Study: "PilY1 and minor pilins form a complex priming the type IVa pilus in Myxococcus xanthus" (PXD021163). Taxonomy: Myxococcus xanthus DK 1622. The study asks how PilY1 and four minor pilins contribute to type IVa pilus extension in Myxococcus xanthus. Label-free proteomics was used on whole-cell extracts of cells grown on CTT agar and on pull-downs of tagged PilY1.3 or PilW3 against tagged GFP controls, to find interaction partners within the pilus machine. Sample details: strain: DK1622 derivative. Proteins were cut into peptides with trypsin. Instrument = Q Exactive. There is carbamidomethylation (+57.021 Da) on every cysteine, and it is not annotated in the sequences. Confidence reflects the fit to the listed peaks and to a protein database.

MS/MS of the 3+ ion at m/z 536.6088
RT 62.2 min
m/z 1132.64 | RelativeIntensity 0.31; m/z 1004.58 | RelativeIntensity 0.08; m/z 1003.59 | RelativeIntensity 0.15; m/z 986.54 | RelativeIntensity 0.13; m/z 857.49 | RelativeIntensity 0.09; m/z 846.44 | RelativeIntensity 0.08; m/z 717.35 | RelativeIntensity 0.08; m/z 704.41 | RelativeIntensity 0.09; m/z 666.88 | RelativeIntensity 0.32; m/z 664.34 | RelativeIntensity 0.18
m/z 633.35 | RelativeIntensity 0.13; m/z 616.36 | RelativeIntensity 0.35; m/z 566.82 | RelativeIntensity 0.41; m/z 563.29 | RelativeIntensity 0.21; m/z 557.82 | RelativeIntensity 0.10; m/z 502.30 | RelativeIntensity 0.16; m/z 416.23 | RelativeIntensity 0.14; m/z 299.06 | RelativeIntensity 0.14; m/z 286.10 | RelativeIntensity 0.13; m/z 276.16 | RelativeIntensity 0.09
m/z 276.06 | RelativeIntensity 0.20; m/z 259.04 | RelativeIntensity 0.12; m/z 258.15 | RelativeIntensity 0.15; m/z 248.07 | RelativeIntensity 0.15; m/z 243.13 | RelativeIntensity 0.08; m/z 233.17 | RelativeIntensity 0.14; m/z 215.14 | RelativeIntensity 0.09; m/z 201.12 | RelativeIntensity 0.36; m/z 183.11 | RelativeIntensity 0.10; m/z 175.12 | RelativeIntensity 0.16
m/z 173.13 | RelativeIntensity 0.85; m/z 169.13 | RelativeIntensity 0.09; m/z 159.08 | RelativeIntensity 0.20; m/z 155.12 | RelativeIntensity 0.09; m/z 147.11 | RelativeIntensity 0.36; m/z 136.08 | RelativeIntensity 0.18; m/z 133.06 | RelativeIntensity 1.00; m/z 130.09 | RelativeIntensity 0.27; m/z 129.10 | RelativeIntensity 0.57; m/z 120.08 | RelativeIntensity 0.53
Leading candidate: DCTVETLRPLFEK
Probability: 99%
Molecular formula: C70H114N18O23S
Error: +1.3 ppm
Backbone bonds with an ion: 7 of 12
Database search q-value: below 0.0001
From protein: Molybdenum cofactor biosynthesis protein B (moaB, Q1D8P7)
Residues: 76-88
Organism: Myxococcus xanthus
Residues the ladder does not order: D1-C2, T6-R8, P9-F11
Fragment assignments: 173.13 [internal-TV-CO], 129.10 [y1-H2O], 120.08 [immonium F], 566.82 [y9^2], 147.11 [y1], 201.12 [internal-TV], 616.36 [y10^2], 666.88 [y11^2], 1132.64 [y9], 130.09 [y1-NH3], 276.06 [b2], 502.30 [y8^2], 248.07 [a2], 1003.59 [y8], 258.15 [y2-H2O], 633.35 [y5], 557.82 [y9-H2O^2], 183.11 [internal-TV-H2O], 276.16 [y2], 215.14 [internal-TL]
Likely co-fragmented peptide: KLFEDVNVTFSPGR, charge 3, m/z 536.95; its peaks: 175.12 [y1], 416.23 [y4], 563.29 [y5], 664.34 [y6], 846.44 [b7]